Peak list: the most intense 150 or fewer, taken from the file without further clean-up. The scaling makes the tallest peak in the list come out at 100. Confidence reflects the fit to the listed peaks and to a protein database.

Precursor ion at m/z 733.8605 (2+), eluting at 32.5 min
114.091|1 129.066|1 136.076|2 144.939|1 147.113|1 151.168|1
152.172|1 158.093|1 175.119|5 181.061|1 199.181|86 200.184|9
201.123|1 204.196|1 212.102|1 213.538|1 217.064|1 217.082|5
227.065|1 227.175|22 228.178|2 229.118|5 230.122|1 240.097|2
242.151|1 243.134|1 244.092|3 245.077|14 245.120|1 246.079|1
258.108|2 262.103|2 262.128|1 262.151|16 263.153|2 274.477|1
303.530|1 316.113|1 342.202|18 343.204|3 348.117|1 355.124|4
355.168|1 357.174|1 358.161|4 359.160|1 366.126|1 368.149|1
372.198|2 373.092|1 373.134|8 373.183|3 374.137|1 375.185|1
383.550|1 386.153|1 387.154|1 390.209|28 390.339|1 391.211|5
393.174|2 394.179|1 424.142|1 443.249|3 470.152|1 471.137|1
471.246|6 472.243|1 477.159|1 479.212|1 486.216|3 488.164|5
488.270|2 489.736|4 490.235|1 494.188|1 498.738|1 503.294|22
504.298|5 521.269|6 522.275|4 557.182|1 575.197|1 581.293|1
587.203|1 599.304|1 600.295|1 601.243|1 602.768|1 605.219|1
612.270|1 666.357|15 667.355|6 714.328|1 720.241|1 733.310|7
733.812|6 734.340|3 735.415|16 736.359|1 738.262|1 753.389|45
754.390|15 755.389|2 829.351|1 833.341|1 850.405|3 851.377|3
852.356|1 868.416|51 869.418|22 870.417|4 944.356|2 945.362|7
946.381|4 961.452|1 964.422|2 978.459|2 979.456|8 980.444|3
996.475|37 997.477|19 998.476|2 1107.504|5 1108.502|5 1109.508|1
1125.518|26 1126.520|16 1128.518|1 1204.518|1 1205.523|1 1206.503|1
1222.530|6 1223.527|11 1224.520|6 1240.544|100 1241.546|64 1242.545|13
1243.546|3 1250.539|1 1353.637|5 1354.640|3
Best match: LIDEQDSYIQSR - confident, 99%
Monoisotopic mass: 1465.7049 Da | Share of listed intensity explained: 88% | Neutral mass: 1465.706 Da | Order taken from the database: none
Ions assigned:
1240.544 → y10
199.181 → a2
1241.546 → y10 13C
868.416 → y7
753.389 → y6
996.475 → y8
390.209 → y3
1125.518 → y9
227.175 → b2
503.294 → y4
869.418 → y7 13C
997.477 → y8 13C
342.202 → b3
262.151 → y2
1126.520 → y9 13C
754.390 → y6 13C
666.357 → y5
245.077 → internal DE
1242.545 → y10 13C2
1223.527 → y10-NH3
200.184 → a2 13C
373.134 → internal DEQ
979.456 → y8-NH3
1222.530 → y10-H2O
667.355 → y5 13C
471.246 → b4
1224.520 → y10-NH3 13C
217.082 → internal DE-CO
1108.502 → y9-H2O 13C
1107.504 → y9-H2O
175.119 → y1
488.164 → internal DEQD
504.298 → y4 13C
229.118 → internal ID
391.211 → y3 13C
1353.637 → y11
358.161 → internal IDE
355.124 → internal DEQ-H2O
489.736 → y8-H2O^2+
870.417 → y7 13C2
1354.640 → y11 13C
1243.546 → y10 13C3
486.216 → internal IDEQ
443.249 → a4
343.204 → b3 13C
373.183 → y3-NH3
244.092 → internal QD
850.405 → y7-H2O
258.108 → internal EQ
978.459 → y8-H2O
263.153 → y2 13C
755.389 → y6 13C2
372.198 → y3-H2O
228.178 → b2 13C
964.422 → b8
998.476 → y8 13C2
136.076 → Y immonium
240.097 → internal EQ-H2O
714.328 → b6
490.235 → y8-H2O^2+ 13C
498.738 → y8^2+
1109.508 → y9-H2O 13C2
227.065 → internal DE-H2O
599.304 → b5
736.359 → y6-NH3
374.137 → internal DEQ 13C
479.212 → internal DSYI
201.123 → internal ID-CO
581.293 → b5-H2O
246.079 → internal DE 13C
494.188 → internal QDSY
242.151 → internal IQ
230.122 → internal ID 13C
158.093 → y1-NH3

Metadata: Organism(s): Homo sapiens. Tandem mass spectra were obtained by HCD.